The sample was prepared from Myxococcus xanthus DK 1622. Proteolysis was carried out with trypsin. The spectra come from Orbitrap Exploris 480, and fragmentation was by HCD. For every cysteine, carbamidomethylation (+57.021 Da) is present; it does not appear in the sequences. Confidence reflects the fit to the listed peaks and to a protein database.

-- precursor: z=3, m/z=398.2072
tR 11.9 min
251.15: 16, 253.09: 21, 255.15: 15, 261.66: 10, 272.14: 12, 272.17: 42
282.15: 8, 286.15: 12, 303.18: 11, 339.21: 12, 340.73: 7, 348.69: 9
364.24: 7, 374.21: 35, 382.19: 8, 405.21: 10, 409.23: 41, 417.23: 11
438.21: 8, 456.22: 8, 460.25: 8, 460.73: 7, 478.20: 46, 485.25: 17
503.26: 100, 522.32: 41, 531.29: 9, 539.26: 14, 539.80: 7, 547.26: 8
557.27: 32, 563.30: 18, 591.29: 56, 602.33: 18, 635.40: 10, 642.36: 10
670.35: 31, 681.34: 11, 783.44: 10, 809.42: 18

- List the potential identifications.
  DHPQLVEAQR
Confidence: 99%
Lower-ranked matches: none in contention

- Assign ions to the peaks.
  303.18 [y2], 374.21 [y3], 503.26 [y4], 602.33 [y5], 253.09 [b2], 478.20 [b4], 591.29 [b5], 286.15 [y2-NH3], 485.25 [y4-H2O], 563.30 [a5]

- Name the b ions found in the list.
  b2, b4 and b5.

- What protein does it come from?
  non-specific serine/threonine protein kinase (BHS09_22735, A0AAE6G2M1), residues 565 to 574 (not unique: other genes encoding it, 1).

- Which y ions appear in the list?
  y2, y3, y4 and y5.

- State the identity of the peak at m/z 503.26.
  The peak at m/z 503.26 is assigned to y4, which represents the last 4 residues (EAQR), charge 1+.